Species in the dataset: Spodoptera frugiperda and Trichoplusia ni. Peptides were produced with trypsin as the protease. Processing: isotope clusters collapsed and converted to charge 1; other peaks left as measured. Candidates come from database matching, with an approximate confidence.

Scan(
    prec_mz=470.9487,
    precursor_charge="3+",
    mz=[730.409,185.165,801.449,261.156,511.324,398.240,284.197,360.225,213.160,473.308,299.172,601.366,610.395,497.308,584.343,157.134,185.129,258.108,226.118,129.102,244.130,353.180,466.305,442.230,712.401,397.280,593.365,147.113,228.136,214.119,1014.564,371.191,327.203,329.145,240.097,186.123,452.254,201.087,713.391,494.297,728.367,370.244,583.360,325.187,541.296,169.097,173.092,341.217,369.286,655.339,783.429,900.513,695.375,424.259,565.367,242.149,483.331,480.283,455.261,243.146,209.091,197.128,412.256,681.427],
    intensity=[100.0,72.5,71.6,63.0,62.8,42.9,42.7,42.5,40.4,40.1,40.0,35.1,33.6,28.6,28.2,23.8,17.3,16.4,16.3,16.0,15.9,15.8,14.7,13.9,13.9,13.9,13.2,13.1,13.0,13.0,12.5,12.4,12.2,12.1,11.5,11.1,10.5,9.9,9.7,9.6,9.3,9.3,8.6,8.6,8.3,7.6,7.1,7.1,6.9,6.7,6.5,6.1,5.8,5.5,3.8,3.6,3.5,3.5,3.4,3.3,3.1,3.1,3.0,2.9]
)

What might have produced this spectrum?
- VIALNVAEQLVNK (confidence 99%)

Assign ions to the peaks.
y_6 730.409 | a_2 185.165 | y_7 801.449 | y_2 261.156 | b_5 511.324 | int(ALNV) 398.240 | b_3 284.197 | y_3 360.225 | b_2 213.160 | y_4 473.308 | int(ALN) 299.172 | y_5 601.366 | b_6 610.395 | y_5-NH3 584.343 | int(IA-CO) 157.134 | int(IA) 185.129 | int(EQ) 258.108 | y_1-H2O 129.102 | y_2-NH3 244.130 | int(EQL-H2O) 353.180 | int(AEQL) 442.230 | y_6-H2O 712.401 | b_4 397.280 | b_6-NH3 593.365 | y_1 147.113 | int(LN) 228.136 | int(NV) 214.119 | y_9 1014.564 | int(EQL) 371.191 | int(LNV) 327.203 | int(AEQ) 329.145 | int(EQ-H2O) 240.097 | int(NV-CO) 186.123 | int(AE) 201.087 | b_5-NH3 494.297 | int(AE-CO) 173.092 | int(QLV) 341.217 | a_4 369.286 | y_7-H2O 783.429 | y_8 900.513 | int(QL) 242.149 | a_5 483.331 | int(QLVN) 455.261 | y_2-H2O 243.146 | int(IALN) 412.256 | b_7 681.427

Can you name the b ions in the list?
b2, b3, b4, b5, b6 and b7.